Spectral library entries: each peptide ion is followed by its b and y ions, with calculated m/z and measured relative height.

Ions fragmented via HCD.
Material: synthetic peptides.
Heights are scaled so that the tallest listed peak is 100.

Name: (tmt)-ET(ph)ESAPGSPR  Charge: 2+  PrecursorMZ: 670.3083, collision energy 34
175.1190 28 y1
272.1717 41 y2
359.2128 66 b1
416.2252 6 y4
513.2780 88 y5
540.2268 28 b2
584.3151 35 y6
669.2694 12 b3
756.3015 8 b4
800.3897 100 y8
827.3386 21 b5
981.4128 6 b7

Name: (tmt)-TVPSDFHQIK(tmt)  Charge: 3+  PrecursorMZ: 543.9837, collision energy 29
309.2128 2 y3^2
331.2179 7 b1
376.2757 62 y1
377.7423 41 y4^2
430.2863 22 b2
451.2765 38 y5^2
489.3598 73 y2
507.2663 29 b7^2
571.2956 43 b8^2
600.8323 10 y8^2
614.3711 3 b4
617.4184 72 y3
627.8376 11 b9^2
650.3666 3 y9^2
729.3980 100 b5
754.4773 7 y4
876.4664 61 b6
1013.5254 6 b7

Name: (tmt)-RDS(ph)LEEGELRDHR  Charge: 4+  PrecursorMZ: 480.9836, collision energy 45
156.5926 1 y2^2
175.1190 65 y1
193.6393 15 b1^2
251.1528 41 b2^2
292.1566 1 y4^2
312.1779 100 y2
334.6519 2 b3^2
348.6986 12 y5^2
386.2713 3 b1
427.2048 6 y3
441.7307 7 y7^2
455.7153 2 b5^2
501.2982 4 b2
506.2520 6 y8^2
570.7733 2 y9^2
1011.4966 1 y8